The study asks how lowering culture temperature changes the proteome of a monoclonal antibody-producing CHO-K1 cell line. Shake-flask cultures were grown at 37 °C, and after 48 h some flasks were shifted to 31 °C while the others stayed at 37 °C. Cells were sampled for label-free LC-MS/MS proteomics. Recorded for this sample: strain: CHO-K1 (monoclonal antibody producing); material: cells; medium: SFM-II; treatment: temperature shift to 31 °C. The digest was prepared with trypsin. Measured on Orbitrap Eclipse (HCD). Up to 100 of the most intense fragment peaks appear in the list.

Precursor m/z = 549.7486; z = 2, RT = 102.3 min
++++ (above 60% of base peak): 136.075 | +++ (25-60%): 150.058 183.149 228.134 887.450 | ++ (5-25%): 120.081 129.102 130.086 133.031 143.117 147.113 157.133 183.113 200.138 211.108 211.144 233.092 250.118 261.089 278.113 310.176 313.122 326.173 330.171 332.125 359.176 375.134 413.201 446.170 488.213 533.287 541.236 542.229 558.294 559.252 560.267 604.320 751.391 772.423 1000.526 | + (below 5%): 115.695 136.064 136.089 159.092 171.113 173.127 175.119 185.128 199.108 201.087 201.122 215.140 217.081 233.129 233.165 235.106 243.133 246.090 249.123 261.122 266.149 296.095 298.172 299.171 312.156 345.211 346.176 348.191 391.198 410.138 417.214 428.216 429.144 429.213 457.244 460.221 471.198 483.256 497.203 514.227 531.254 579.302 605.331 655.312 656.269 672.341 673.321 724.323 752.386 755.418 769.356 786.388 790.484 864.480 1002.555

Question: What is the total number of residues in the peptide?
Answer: Number of residues: 9.

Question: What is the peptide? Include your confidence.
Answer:
1) LNMEAINYM (99%)

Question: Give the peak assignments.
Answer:
* 136.075 = Imm-Y
* 150.058 = y1
* 200.138 = a2
* 211.108 = b2-NH3
* 228.134 = b2
* 299.171 = AIN internal
* 313.122 = y2
* 332.125 = MEA internal
* 359.176 = b3
* 375.134 = NME internal
* 391.198 = INY internal
* 410.138 = y3-NH3
* 428.216 = EAIN internal
* 446.170 = NMEA internal
* 460.221 = a4
* 471.198 = b4-NH3
* 488.213 = b4
* 541.236 = p-NH3++
* 542.229 = b5-NH3
* 559.252 = b5
* 655.312 = b6-NH3
* 672.341 = b6
* 769.356 = b7-NH3
* 786.388 = b7

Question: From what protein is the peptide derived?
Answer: Galectin-1 (LGALS1, P48538), residues 113 to 121.

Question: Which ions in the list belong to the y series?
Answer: y1 and y2.